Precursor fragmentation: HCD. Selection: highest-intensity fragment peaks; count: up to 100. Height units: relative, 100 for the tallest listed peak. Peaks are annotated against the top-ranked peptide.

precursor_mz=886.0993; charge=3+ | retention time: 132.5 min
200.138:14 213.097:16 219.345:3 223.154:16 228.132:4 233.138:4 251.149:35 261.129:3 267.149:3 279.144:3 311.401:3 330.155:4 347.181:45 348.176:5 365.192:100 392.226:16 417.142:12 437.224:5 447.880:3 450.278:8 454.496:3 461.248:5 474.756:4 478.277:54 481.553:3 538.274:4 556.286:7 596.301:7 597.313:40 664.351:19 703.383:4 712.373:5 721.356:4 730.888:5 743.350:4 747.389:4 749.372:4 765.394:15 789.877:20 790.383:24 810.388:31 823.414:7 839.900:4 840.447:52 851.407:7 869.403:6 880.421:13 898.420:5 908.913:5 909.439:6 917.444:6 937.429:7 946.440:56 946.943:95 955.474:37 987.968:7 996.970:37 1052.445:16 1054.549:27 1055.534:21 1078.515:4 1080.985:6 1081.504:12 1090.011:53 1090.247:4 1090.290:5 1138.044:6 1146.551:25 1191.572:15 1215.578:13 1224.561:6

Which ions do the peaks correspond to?
y2 at 213.097 | y5 at 556.286 | y7 at 840.447 | y8 at 955.474 | y9 at 1054.549 | y10++ at 596.301 | y14++ at 789.877 | y17++ at 946.440 | y18++ at 996.970 | y19++ at 1090.011 | y20++ at 1146.551 | y21+++ at 810.388 | b2 at 228.132 | b3 at 365.192 | b4 at 478.277 | b5 at 664.351 | b6 at 765.394 | b9 at 1078.515 | b15++ at 851.407 | b16++ at 908.913 | y7-NH3 at 823.414 | y17-H2O++ at 937.429 | y18-H2O++ at 987.968 | y19-H2O++ at 1080.985 | y19-NH3++ at 1081.504 | y20-NH3++ at 1138.044 | b3-H2O at 347.181 | b4-NH3 at 461.248 | b6-H2O at 747.389 | a2 at 200.138 | a4 at 450.278 | precursor-NH3+++ at 880.421 | internal-IH-CO at 223.154 | internal-IH at 251.149 | internal-HLWT at 538.274 | y14++ M+1 at 790.383 | y17++ M+1 at 946.943

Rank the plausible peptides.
{"NIHLWTPTDGGSWHVDQRPFVGH": "99%"}